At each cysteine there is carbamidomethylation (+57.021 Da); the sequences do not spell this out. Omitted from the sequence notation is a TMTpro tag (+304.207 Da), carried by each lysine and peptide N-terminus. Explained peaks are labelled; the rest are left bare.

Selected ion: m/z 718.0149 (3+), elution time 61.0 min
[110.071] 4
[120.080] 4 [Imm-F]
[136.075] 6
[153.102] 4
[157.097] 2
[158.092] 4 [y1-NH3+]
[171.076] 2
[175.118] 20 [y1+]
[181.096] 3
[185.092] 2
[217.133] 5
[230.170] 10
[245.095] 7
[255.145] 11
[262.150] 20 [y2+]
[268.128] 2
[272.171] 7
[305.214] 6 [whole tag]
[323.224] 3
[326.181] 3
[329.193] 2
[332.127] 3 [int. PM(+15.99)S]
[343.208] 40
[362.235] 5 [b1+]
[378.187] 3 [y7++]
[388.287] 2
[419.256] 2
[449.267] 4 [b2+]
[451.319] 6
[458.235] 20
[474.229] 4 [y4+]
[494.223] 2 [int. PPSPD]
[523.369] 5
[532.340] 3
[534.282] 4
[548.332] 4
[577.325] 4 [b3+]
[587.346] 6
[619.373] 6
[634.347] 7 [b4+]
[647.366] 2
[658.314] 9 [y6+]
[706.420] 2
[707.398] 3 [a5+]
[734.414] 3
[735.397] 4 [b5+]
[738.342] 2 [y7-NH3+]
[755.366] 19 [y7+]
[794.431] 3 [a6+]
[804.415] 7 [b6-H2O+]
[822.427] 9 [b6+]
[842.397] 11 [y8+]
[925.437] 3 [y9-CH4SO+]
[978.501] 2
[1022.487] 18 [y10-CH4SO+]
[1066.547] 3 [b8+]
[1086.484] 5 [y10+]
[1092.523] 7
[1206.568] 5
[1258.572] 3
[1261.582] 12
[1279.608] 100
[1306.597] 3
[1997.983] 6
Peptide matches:
  GSQGTSPFPM(+15.99)SPPSPDSR: confident
Calculated monoisotopic mass: 2151.0227 Da
Precursor error: +0.1 ppm
Explained intensity: 37%
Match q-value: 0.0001
Neutral mass: 2151.023 Da
Order not shown by the fragments: P7-F8, P9-M10, P13-S14, P15-D16

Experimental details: The sample material stems from Mus musculus. Sample details: material: chondrocytes; extract: total protein (unenriched); fraction: 10. The sample was digested using trypsin. Tandem mass spectra were obtained on Orbitrap Fusion Lumos.